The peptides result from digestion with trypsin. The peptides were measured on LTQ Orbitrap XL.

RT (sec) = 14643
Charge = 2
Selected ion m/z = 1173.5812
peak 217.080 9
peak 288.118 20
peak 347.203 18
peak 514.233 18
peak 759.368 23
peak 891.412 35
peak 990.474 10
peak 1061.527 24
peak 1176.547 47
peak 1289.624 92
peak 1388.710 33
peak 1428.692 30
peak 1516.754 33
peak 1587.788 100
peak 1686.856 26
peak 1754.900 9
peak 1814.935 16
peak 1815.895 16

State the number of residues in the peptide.
A total of 22 residues.

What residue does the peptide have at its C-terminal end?
Arginine, R.

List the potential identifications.
GMETIQVAQVIDAVNESVDATR
P(correct): 99%
Competing matches: none

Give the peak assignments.
217.080 ES internal, 288.118 DAT internal, 347.203 y(3), 514.233 b(5)-18, 759.368 b(7), 891.412 y(8), 990.474 y(9), 1061.527 y(10), 1176.547 y(11), 1289.624 y(12), 1388.710 y(13), 1516.754 y(14), 1587.788 y(15), 1686.856 y(16), 1814.935 y(17)

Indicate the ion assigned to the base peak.
You are looking at y(15) at m/z 1587.788, which corresponds to the last 15 residues (AQVIDAVNESVDATR), charge 1+.

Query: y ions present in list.
y3, y8, y9, y10, y11, y12, y13, y14, y15, y16 and y17.

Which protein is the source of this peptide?
DNA-binding transcriptional dual regulator 2Fe-2S cluster IscR (iscR, Q88PK9), residues 70 to 91.